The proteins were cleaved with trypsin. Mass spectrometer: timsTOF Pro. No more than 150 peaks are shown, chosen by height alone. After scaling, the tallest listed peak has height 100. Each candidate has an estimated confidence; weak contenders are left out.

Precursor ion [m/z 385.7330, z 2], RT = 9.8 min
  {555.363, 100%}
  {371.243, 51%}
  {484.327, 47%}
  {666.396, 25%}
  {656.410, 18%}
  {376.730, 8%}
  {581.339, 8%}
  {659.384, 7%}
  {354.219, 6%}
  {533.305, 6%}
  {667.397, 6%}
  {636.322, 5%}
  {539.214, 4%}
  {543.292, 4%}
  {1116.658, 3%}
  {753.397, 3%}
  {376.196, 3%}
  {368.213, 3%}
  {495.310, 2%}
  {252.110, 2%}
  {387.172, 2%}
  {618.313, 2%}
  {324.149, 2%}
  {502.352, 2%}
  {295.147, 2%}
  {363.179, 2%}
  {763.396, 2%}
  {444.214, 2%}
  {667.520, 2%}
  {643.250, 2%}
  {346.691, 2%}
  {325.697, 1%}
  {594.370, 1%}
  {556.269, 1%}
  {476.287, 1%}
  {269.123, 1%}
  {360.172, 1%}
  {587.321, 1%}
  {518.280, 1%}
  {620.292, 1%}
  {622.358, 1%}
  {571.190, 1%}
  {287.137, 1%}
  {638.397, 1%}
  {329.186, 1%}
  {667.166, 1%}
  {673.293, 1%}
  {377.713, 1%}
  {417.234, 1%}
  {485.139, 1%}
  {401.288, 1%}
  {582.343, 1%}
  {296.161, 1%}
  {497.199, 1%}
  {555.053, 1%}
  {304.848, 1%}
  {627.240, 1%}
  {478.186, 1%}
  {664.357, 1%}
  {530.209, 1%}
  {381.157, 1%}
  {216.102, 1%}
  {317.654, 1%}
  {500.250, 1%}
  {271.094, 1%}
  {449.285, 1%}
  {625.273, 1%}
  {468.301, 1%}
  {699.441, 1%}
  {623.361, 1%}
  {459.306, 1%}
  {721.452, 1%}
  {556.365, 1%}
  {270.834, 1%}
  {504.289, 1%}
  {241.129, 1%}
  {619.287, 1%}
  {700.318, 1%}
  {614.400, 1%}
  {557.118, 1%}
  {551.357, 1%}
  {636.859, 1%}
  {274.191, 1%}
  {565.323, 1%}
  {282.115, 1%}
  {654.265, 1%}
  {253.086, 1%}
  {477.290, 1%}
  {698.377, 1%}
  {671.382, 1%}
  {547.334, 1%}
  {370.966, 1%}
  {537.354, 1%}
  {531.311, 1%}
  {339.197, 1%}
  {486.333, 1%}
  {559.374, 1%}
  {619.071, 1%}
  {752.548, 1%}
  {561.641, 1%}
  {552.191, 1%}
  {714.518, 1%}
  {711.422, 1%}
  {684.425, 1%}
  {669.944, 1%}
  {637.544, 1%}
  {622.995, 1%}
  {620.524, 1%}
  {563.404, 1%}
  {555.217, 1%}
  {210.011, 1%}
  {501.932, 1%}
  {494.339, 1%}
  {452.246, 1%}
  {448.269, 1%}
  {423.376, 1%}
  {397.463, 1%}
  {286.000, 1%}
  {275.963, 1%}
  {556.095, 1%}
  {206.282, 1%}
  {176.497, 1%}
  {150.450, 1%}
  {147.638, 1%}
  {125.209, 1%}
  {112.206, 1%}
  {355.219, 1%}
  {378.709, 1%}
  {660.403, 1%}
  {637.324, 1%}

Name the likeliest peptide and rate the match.
NTAIPVR
Estimated confidence: very strong, 98%

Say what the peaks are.
274.19 y2; 371.24 y3; 484.33 y4; 555.36 y5; 656.41 y6; 216.10 b2; 287.14 b3; 354.22 y3-NH3; 638.40 y6-H2O; 269.12 b3-H2O; 376.73 prec-H2O²⁺; 355.22 y3-NH3+i; 556.37 y5+i